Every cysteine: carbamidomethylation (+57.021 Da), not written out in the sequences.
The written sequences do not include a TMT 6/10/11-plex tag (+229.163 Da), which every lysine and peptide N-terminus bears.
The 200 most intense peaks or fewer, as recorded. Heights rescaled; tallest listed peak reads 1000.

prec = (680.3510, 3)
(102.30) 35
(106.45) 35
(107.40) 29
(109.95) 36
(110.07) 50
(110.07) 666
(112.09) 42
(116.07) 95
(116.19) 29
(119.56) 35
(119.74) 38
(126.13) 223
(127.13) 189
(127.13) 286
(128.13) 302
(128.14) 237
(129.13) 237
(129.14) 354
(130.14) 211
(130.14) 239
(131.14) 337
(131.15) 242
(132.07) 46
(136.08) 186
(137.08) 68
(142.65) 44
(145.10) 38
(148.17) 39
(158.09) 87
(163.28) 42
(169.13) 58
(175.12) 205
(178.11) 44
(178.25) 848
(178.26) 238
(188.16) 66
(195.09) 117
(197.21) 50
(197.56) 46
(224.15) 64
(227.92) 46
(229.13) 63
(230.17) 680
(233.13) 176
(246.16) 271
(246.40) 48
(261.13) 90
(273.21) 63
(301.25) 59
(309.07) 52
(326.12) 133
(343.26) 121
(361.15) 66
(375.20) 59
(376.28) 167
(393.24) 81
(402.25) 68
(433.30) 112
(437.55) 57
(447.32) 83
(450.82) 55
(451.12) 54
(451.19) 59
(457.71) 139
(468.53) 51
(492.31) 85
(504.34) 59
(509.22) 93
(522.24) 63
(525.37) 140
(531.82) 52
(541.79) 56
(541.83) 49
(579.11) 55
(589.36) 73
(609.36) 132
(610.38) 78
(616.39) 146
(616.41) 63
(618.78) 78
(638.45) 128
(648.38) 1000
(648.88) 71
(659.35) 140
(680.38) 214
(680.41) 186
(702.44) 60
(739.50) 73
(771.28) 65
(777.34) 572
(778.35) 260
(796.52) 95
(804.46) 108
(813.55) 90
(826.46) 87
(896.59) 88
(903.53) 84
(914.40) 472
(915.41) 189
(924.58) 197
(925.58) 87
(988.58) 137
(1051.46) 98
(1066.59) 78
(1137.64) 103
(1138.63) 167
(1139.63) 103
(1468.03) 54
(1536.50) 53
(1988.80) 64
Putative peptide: LM[Oxidation]VLTGQHHGESEEAR
Confidence in the match: 99%
Mods: oxidation on M2
Theoretical neutral mass: 2038.0105 Da
Precursor error: +10.1 ppm
Backbone bonds with an ion: 10 of 15
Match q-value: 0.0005
Protein: Anaerobic ribonucleoside-triphosphate reductase (Dhaf_0351, B8G1P5)
Protein positions: 572-587
Termini: one end was not made by the enzyme
Order not fixed by the main ion series: M2-V3, G6-Q7, G10-E13
Annotation: 110.07 [Imm-H] | 112.09 [Imm-R-NH3] | 126.13 [tag reporter] | 127.13 [tag reporter] | 127.13 [tag reporter] | 128.13 [tag reporter] | 128.14 [tag reporter] | 129.13 [tag reporter] | 129.14 [tag reporter] | 130.14 [tag reporter] | 130.14 [tag reporter] | 131.14 [tag reporter] | 131.15 [tag reporter] | 158.09 [y1-NH3] | 175.12 [y1] | 229.13 [y2-NH3] | 230.17 [whole tag] | 246.16 [y2] | 343.26 [b1] | 375.20 [y3] | 457.71 [y8++] | 525.37 [b3-CH4SO] | 589.36 [b3] | 618.78 [y11++] | 638.45 [b4-CH4SO] | 702.44 [b4] | 739.50 [b5-CH4SO] | 777.34 [y7] | 778.35 [y7 iso1] | 796.52 [b6-CH4SO] | 914.40 [y8] | 915.41 [y8 iso1] | 924.58 [b7-CH4SO] | 925.58 [b7-CH4SO iso1] | 988.58 [b7] | 1051.46 [y9]

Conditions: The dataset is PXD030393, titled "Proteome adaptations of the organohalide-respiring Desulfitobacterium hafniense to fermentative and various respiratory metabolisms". Origin (species): Desulfitobacterium hafniense DCB-2. Sample conditions: strain: DCB-2; material: cells; extract: OFF-Gel peptide fraction; fraction: 05. The protease used was trypsin. For these measurements the instrument was Orbitrap Fusion Lumos and fragmentation was done by HCD.